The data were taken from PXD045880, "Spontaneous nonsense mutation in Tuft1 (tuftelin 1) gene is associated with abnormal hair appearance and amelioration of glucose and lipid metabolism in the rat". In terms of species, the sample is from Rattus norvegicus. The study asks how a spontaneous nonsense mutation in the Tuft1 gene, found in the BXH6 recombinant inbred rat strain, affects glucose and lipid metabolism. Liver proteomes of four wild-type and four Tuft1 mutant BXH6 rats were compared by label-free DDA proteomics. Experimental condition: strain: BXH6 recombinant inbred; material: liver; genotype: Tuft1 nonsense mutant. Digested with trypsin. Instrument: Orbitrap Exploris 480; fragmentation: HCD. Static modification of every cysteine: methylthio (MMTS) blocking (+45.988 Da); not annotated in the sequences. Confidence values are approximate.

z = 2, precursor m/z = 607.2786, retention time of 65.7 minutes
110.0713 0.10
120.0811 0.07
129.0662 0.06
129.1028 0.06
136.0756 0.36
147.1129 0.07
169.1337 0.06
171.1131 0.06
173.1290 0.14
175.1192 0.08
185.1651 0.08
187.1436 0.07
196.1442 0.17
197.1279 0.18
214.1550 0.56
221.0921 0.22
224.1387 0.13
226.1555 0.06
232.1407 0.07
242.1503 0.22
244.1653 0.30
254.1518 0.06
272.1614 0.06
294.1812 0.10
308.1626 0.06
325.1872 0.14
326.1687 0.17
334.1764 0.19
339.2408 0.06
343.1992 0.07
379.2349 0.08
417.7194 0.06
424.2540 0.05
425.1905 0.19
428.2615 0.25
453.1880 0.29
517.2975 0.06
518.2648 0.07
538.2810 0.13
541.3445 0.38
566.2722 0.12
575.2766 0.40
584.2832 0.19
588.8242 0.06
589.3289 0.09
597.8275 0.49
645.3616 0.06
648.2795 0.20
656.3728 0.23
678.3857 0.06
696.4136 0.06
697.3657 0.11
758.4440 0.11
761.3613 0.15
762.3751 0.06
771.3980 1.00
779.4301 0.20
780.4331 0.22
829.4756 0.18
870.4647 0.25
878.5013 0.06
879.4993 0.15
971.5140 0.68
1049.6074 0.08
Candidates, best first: {"(pyro)-QFGHIYM(ox)YR": "high, 90%"}
Modifications: cyclisation to pyroglutamate on the N-terminus and oxidation on M7; Molecular formula: C57H76N14O14S; Theoretical neutral mass: 1212.5386 Da; Observed mass: 1212.543 Da; Order not fixed by the main ion series: Q1-H4, Y6-Y8
Assignments:
- 110.0713: immonium H
- 120.0811: immonium F
- 136.0756: immonium Y
- 175.1192: y1
- 425.1905: a4
- 453.1880: b4
- 538.2810: a5
- 566.2722: b5
- 575.2766: prec-CH4SO²⁺
- 584.2832: y4-CH4SO
- 648.2795: y4
- 697.3657: y5-CH4SO
- 761.3613: y5